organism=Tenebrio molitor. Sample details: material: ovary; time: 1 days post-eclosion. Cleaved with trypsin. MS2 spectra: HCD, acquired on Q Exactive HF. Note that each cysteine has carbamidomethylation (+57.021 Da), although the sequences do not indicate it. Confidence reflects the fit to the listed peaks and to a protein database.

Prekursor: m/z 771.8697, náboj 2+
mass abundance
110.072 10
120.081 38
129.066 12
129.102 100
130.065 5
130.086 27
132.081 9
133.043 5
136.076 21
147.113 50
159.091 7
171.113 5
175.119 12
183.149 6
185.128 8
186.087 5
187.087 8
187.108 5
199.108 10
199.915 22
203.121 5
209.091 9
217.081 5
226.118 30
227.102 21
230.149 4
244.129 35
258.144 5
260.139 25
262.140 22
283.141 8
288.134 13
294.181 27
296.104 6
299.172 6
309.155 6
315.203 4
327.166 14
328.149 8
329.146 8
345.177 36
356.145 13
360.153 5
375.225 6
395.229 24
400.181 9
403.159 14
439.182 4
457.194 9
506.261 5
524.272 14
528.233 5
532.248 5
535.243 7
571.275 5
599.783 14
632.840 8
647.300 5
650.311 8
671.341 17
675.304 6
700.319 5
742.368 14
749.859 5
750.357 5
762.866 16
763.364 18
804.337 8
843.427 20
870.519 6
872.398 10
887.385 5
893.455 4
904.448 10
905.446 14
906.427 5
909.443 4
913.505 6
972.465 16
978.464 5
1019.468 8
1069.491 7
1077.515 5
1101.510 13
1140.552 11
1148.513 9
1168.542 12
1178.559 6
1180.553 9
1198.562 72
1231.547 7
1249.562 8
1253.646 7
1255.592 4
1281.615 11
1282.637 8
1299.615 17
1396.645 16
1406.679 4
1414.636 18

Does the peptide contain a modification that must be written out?
Negative.

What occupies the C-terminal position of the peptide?
Lysine, i.e. K.

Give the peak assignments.
147.11	y1 +K
294.18	y2 +F
395.23	y3 +T
524.27	y4 +E
671.34	y5 +F
742.37	y6 +A
843.43	y7 +T
972.47	y8 +E
1101.51	y9 +E
1198.56	y10 +P
599.78	y10++
1299.62	y11 +T
650.31	y11++
1414.64	y12 +D
244.13	b2 +KD
345.18	b3 +T
571.28	b5 +PE
700.32	b6 +E
872.40	b8 +TA
1019.47	b9 +F
1148.51	b10 +E
1249.56	b11 +T
1396.65	b12 +F
129.10	y1-H2O
130.09	y1-NH3
506.26	y4-H2O
1180.55	y10-H2O
1281.62	y11-H2O
226.12	b2-H2O
227.10	b2-NH3
327.17	b3-H2O
328.15	b3-NH3
1231.55	b11-H2O
762.87	precursor-H2O++
763.36	precursor-NH3++
171.11	internal TP-CO
199.11	internal TP
217.08	internal DT
356.15	internal PEE
457.19	internal TPEE
528.23	internal PEETA
120.08	F immonium

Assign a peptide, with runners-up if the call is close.
1) KDTPEETAFETFK - very strong, 99%

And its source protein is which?
Uncharacterized protein (GEV33_007341, A0A8J6LCG1), residues 110 to 122; the same sequence is also encoded elsewhere (other genes: 2).